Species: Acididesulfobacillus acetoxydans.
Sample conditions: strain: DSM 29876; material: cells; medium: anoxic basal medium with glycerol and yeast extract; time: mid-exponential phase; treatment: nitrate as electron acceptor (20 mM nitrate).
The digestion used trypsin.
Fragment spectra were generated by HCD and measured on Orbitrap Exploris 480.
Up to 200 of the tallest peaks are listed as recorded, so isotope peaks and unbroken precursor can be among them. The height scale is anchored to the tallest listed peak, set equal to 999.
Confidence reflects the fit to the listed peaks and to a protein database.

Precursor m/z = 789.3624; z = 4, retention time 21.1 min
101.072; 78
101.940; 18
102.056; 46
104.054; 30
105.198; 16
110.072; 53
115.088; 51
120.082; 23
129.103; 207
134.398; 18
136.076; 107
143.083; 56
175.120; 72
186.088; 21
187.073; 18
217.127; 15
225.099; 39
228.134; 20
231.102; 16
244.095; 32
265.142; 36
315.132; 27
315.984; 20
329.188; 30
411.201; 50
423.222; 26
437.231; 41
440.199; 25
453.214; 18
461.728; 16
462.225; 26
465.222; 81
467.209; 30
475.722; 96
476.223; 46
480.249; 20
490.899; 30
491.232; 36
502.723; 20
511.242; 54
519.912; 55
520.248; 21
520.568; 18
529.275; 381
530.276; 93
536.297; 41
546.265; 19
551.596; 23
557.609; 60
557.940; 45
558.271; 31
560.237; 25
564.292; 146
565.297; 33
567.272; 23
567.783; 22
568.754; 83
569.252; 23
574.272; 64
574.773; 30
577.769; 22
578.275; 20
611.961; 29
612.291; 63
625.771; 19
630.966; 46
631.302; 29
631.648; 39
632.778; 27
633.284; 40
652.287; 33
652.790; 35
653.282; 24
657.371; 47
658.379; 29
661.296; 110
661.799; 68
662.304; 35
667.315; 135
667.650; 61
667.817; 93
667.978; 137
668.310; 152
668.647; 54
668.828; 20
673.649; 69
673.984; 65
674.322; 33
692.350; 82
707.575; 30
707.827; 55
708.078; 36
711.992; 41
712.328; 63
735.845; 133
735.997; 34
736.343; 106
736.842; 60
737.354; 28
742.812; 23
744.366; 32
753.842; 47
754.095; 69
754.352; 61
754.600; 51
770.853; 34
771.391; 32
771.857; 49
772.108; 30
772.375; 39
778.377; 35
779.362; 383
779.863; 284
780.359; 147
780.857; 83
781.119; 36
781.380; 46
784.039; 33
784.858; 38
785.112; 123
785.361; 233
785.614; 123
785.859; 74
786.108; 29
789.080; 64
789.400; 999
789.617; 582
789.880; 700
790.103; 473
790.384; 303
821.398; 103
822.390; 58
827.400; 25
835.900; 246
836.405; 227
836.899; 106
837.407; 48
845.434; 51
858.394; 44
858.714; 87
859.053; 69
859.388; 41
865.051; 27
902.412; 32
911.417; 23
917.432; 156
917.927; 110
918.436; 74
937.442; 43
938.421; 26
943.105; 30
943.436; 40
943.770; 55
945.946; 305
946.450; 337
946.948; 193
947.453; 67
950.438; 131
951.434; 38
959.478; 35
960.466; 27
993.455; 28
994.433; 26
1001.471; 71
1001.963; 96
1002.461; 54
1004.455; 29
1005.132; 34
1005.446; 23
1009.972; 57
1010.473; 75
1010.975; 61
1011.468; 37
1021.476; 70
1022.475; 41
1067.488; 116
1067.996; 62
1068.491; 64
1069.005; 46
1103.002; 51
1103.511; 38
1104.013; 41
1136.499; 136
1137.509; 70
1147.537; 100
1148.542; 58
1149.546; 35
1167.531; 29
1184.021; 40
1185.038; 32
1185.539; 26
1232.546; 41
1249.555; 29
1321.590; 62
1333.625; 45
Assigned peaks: [(101.07, "Q immonium"), (102.06, "E immonium"), (104.05, "M immonium"), (110.07, "H immonium"), (115.09, "a2"), (136.08, "Y immonium"), (143.08, "b2"), (175.12, "y1"), (186.09, "int. GQ"), (187.07, "int. AD"), (225.10, "int. SH"), (228.13, "int. VQ"), (244.10, "int. DQ"), (265.14, "y4(2+)"), (315.13, "int. ADQ"), (329.19, "y5(2+)"), (411.20, "b8(2+)"), (423.22, "y7(2+)"), (437.23, "a5"), (465.22, "b5"), (467.21, "b9-17(2+)"), (475.72, "b9(2+)"), (476.22, "b9(2+)+i"), (480.25, "y8(2+)"), (490.90, "y12(3+)"), (491.23, "y12(3+)+i"), (502.72, "b10-17(2+)"), (511.24, "b10(2+)"), (519.91, "y13(3+)"), (520.25, "y13(3+)+i"), (529.28, "y4"), (530.28, "y4+i"), (536.30, "a6"), (557.61, "y14(3+)"), (557.94, "y14(3+)+i"), (558.27, "y14(3+)+2i"), (560.24, "b11-17(2+)"), (564.29, "b6"), (565.30, "b6+i"), (568.75, "b11(2+)"), (569.25, "b11(2+)+i"), (574.27, "y10(2+)"), (574.77, "y10(2+)+i"), (611.96, "y15(3+)"), (612.29, "y15(3+)+i"), (630.97, "y16(3+)"), (631.30, "y16(3+)+i"), (632.78, "b12(2+)"), (633.28, "b12(2+)+i"), (652.29, "b13-18(2+)"), (652.79, "b13-17(2+)"), (657.37, "y5"), (658.38, "y5+i"), (661.30, "b13(2+)"), (661.80, "b13(2+)+i"), (662.30, "b13(2+)+2i"), (667.32, "y11(2+)"), (667.82, "y11(2+)+i"), (673.65, "y17(3+)"), (673.98, "y17(3+)+i"), (674.32, "y17(3+)+2i"), (692.35, "b7"), (711.99, "y18(3+)"), (712.33, "y18(3+)+i"), (735.85, "y12(2+)"), (736.34, "y12(2+)+i"), (736.84, "y12(2+)+2i"), (753.84, "y26(4+)"), (754.10, "y26(4+)+i"), (754.35, "y26(4+)+2i"), (754.60, "y26(4+)+3i"), (770.85, "y13-17(2+)"), (771.39, "y6-17"), (779.36, "y13(2+)"), (779.86, "y13(2+)+i"), (780.36, "y13(2+)+2i"), (780.86, "y13(2+)+3i"), (784.86, "parent-18(4+)"), (785.11, "parent-17(4+)"), (785.36, "parent-17(4+)+i"), (785.61, "parent-17(4+)+2i"), (785.86, "parent-17(4+)+3i"), (821.40, "b8"), (827.40, "y14-17(2+)"), (835.90, "y14(2+)"), (836.41, "y14(2+)+i"), (836.90, "y14(2+)+2i"), (837.41, "y14(2+)+3i"), (845.43, "y7"), (902.41, "b17-18(2+)"), (911.42, "b17(2+)"), (917.43, "y15(2+)"), (917.93, "y15(2+)+i"), (918.44, "y15(2+)+2i"), (937.44, "y16-17(2+)"), (943.11, "y24(3+)"), (943.44, "y24(3+)+i"), (943.77, "y24(3+)+2i"), (945.95, "y16(2+)"), (946.45, "y16(2+)+i"), (946.95, "y16(2+)+2i"), (947.45, "y16(2+)+3i"), (950.44, "b9"), (951.43, "b9+i"), (959.48, "y8"), (1001.47, "y17-17(2+)"), (1004.46, "b18(2+)"), (1009.97, "y17(2+)"), (1010.47, "y17(2+)+i"), (1010.98, "y17(2+)+2i"), (1011.47, "y17(2+)+3i"), (1021.48, "b10"), (1022.48, "b10+i"), (1067.49, "y18(2+)"), (1068.00, "y18(2+)+i"), (1068.49, "y18(2+)+2i"), (1103.00, "y19(2+)"), (1103.51, "y19(2+)+i"), (1104.01, "y19(2+)+2i"), (1136.50, "b11"), (1137.51, "b11+i"), (1147.54, "y10"), (1148.54, "y10+i"), (1149.55, "y10+2i"), (1167.53, "y20(2+)"), (1184.02, "b22(2+)"), (1249.56, "b23(2+)"), (1321.59, "b13"), (1333.63, "y11")]
First choice: AAGQHVQEEADQGYISHWGMNGMKPQER
Estimated probability: 99%
Competing matches: none
Modifications: none
Elemental formula: C133H200N42O44S2
Calculated mass: 3153.4145 Da
Mass error: +1.9 ppm
Intensity explained: 63%
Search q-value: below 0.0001
Protein match: Cysteine-rich secretory protein family (DEACI_1628, A0A8S0Y2M1)
Measured neutral mass: 3153.420 Da